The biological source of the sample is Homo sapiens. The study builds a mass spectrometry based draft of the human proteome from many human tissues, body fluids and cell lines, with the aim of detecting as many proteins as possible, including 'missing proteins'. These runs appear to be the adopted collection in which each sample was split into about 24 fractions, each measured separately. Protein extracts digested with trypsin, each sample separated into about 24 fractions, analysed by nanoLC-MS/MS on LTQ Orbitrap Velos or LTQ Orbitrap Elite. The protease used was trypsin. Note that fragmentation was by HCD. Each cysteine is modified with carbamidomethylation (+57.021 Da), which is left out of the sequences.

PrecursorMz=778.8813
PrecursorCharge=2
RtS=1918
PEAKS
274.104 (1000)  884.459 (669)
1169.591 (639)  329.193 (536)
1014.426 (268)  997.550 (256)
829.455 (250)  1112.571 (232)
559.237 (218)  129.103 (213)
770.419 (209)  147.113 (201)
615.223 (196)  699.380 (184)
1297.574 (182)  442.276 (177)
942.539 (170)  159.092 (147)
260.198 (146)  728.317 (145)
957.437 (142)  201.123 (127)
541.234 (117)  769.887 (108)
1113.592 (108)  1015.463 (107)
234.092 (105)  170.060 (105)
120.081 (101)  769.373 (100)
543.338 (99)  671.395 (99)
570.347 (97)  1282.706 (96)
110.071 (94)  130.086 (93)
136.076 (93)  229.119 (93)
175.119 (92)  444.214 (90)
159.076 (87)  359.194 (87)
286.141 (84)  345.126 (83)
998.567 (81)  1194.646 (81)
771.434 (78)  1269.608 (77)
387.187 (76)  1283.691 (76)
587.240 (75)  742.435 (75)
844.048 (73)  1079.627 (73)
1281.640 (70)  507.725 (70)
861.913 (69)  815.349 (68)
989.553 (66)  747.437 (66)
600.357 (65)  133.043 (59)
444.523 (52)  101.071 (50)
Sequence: TGDLGDINAEQLPGR via the M+1 peak
Estimated confidence: fairly high, 90%
Mods: none | Molecular formula: C64H106N20O25 | Calculated monoisotopic mass: 1554.7638 Da | From protein: Phospholipase A-2-activating protein (PLAA, Q9Y263) | Location: 326-340 | Organism: Homo sapiens
Peak assignments: 101.071 Imm-Q, 159.076 b2, 175.119 y1, 201.123 int(DL-CO), 229.119 int(DL), 274.104 b3, 286.141 int(GDL), 329.193 y3, 359.194 a4, 387.187 b4, 442.276 y4, 444.214 b5, 559.237 b6, 699.380 y6, 770.419 y7, 884.459 y8, 997.550 y9, 1112.571 y10, 1169.591 y11